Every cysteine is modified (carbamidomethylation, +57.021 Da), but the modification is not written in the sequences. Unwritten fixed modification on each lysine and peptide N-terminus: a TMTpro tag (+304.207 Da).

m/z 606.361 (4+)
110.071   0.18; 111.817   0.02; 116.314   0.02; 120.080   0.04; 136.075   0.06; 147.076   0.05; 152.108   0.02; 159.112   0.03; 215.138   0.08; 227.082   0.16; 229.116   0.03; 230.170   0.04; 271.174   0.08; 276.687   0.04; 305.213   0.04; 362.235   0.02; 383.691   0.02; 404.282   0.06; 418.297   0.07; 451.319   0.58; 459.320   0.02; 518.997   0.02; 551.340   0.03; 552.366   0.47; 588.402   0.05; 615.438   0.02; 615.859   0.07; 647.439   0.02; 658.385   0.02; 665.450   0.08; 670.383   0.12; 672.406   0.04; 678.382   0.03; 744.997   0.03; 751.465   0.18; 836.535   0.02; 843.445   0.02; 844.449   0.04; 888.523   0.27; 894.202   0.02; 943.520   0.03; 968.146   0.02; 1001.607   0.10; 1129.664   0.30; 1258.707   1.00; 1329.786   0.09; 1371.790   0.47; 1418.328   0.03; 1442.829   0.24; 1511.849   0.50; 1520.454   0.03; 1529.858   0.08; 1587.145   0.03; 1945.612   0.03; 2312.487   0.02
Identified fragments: immonium H 110.071 | immonium Y 136.075 | internal LT 215.138 | internal VE 229.116 | y2^2 276.687 | whole tag 305.213 | b1 418.297 | y1 451.319 | y2 552.366 | b3 588.402 | y3-H2O 647.439 | y3 665.450 | b4 751.465 | b5 888.523 | b6 1001.607 | b7 1129.664 | b8 1258.707 | b9 1371.790 | b10 1442.829 | b11-H2O 1511.849 | b11 1529.858
Proposed peptide: IAVYHLQELASVELTK
Confidence: 99%
PTMs: only the fixed ones
Calculated mass: 2421.4128 Da
Matched intensity: 78%
Bonds covered: 13 of 15
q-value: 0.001
Taxon: Rattus norvegicus
Neutral mass: 2421.415 Da
Residues whose order the peaks leave open: A2-V3, V12-E13

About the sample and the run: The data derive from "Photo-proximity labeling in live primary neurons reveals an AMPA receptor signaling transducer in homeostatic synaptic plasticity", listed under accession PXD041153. The sample derives from Rattus norvegicus. Conditions of this sample: material: primary neurons. Proteolysis: trypsin. The peptides were measured on Orbitrap Exploris 480. Where isotope peaks gave a fragment's charge, it was converted to its singly charged m/z.